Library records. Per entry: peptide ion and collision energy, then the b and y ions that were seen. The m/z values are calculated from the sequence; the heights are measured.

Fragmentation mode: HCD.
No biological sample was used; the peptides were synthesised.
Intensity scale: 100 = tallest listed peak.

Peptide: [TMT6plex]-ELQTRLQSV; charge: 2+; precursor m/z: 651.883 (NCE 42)
118.086=14 y1
205.118=17 y2
333.177=2 y3
359.213=81 b1
429.256=40 b5++
472.297=72 b2
485.798=7 b6++
549.827=19 b7++
593.343=14 b8++
600.355=100 b3
701.403=26 b4
703.410=16 y6
831.468=16 y7
944.552=45 y8
970.588=3 b6

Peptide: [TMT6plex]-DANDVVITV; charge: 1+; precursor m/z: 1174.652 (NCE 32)
345.197=10 b1
416.234=6 b2
530.277=8 b3
645.304=100 b4
744.373=74 b5
843.441=79 b6
956.525=31 b7
1057.573=7 b8

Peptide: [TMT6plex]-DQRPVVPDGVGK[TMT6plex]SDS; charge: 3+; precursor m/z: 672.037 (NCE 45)
106.050=1 y1
221.077=1 y2
315.182=22 b3++
345.197=100 b1
363.708=11 b4++
413.243=25 b5++
462.777=10 b6++
473.256=22 b2
511.303=3 b7++
568.817=47 b8++
597.327=12 b9++
629.357=12 b3
646.862=2 b10++
665.367=8 y4
675.372=3 b11++
722.388=31 y5
821.457=5 y6
825.478=6 b5
835.457=4 y14++
878.478=32 y7
924.546=6 b6
993.505=8 y8
1090.558=18 y9
1136.626=11 b8
1193.648=3 b9
1349.737=3 b11
1385.747=2 y12

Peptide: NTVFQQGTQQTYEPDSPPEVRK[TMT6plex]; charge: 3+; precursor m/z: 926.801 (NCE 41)
216.098=51 b2
315.166=28 b3
316.226=9 y3++
376.276=45 y1
429.274=5 y5++
462.235=5 b4
477.800=35 y6++
521.316=100 y7++
532.377=5 y2
627.356=43 y9++
631.445=25 y3
691.878=5 y10++
773.409=6 y11++
823.933=11 y12++
857.541=11 y5
954.593=26 y6
1041.625=61 y7
1156.652=4 y8
1253.705=33 y9
1545.811=5 y11

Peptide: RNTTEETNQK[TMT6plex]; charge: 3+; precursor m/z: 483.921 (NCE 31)
237.127=3 b4++
252.671=6 y2++
271.151=8 b2
309.692=7 y3++
366.170=3 b6++
372.199=12 b3
376.276=100 y1
416.693=6 b7++
473.247=34 b4
504.334=62 y2
537.744=4 b9++
602.289=59 b5
618.377=34 y3
719.425=5 y4
731.332=67 b6
832.380=26 b7
848.468=3 y5
946.422=11 b8

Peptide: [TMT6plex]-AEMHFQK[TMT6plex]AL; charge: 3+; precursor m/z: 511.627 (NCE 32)
132.102=16 y1
203.139=4 y2
301.207=3 b1
349.678=93 b4++
418.266=7 y5++
423.212=25 b5++
430.250=52 b2
486.795=11 y6++
487.242=37 b6++
552.315=13 y7++
560.397=50 y3
561.290=100 b3
688.456=52 y4
698.349=44 b4
835.524=45 y5
845.418=3 b5

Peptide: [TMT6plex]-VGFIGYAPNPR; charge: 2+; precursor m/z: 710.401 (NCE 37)
175.119=19 y1
272.172=44 y2
329.239=46 b1
386.215=2 y3
386.260=35 b2
483.267=28 y4
533.328=61 b3
554.305=13 y5
646.413=34 b4
703.434=61 b5
717.368=10 y6
774.389=52 y7
866.497=60 b6
887.473=31 y8
937.534=68 b7
1034.542=18 y9
1091.563=100 y10
1148.630=23 b9

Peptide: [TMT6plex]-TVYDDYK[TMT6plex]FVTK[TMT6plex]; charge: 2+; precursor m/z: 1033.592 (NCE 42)
331.218=100 b1
376.276=43 y1
430.286=48 b2
477.323=48 y2
576.392=22 y3
593.350=15 b3
622.394=11 y6++
672.366=9 b7++
708.377=45 b4
723.460=26 y4
745.900=5 b8++
823.404=75 b5
986.467=13 b6
1080.718=5 y5
1243.781=6 y6
1343.725=13 b7
1490.793=5 b8

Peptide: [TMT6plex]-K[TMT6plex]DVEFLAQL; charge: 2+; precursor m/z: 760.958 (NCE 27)
260.160=9 y2
331.198=4 y3
444.282=1 y4
465.787=7 b4++
539.321=12 b5++
591.350=1 y5
595.863=39 b6++
631.381=58 b7++
695.411=100 b8++
702.455=5 b2
801.523=1 b3
819.461=1 y7
930.566=3 b4
1077.635=3 b5
1190.719=8 b6
1261.756=13 b7

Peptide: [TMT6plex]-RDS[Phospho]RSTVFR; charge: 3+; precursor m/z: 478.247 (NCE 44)
175.119=100 y1
193.639=7 b1++
251.153=18 b2++
322.187=22 y2
383.222=12 y6++
386.271=17 b1
421.256=22 y3
501.298=22 b2
522.303=24 y4
609.336=41 y5

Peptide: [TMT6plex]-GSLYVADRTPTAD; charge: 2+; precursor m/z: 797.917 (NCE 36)
134.045=2 y1
205.082=8 y2
287.192=30 b1
306.130=8 y3
374.224=52 b2
403.182=49 y4
487.308=65 b3
504.230=9 y5
546.306=56 b8++
596.830=21 b9++
645.356=3 b10++
650.371=90 b4
660.331=100 y6
695.880=40 b11++
731.399=30 b12++
749.440=69 b5
775.358=9 y7
820.477=26 b6
846.395=20 y8
935.504=55 b7
945.464=19 y9
1108.527=17 y10
1221.611=6 y11
1308.643=6 y12

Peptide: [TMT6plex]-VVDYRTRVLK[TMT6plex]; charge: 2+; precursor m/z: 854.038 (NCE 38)
329.239=18 b1
376.276=26 y1
428.307=8 b2
489.360=9 y2
501.343=3 y6++
543.334=52 b3
560.327=5 b7++
582.874=100 y7++
588.428=8 y3
609.861=3 b8++
640.388=4 y8++
666.404=12 b9++
689.922=4 y9++
706.397=3 b4
744.529=5 y4
862.498=4 b5
1164.741=22 y7
1331.800=3 b9
1378.837=3 y9

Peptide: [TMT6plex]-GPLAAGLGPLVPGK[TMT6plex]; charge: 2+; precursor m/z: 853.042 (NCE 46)
287.192=53 b1
376.276=32 y1
384.244=16 b2
433.297=15 y2
497.328=61 b3
530.350=100 y3
568.366=70 b4
569.363=10 y10++
629.418=8 y4
639.403=36 b5
696.424=65 b6
809.508=19 b7
839.555=2 y6
866.530=33 b8
896.577=1 y7
963.582=1 b9
1076.667=3 b10

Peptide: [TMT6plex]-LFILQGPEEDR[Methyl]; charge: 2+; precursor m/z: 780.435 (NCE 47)
189.135=88 y1
304.162=27 y2
343.254=100 b1
433.204=11 y3
490.323=96 b2
603.407=46 b3
659.299=6 y5
716.321=10 y6
716.491=14 b4
844.380=2 y7
844.549=5 b5
901.571=2 b6
957.464=4 y8
1070.548=2 y9
1217.616=2 y10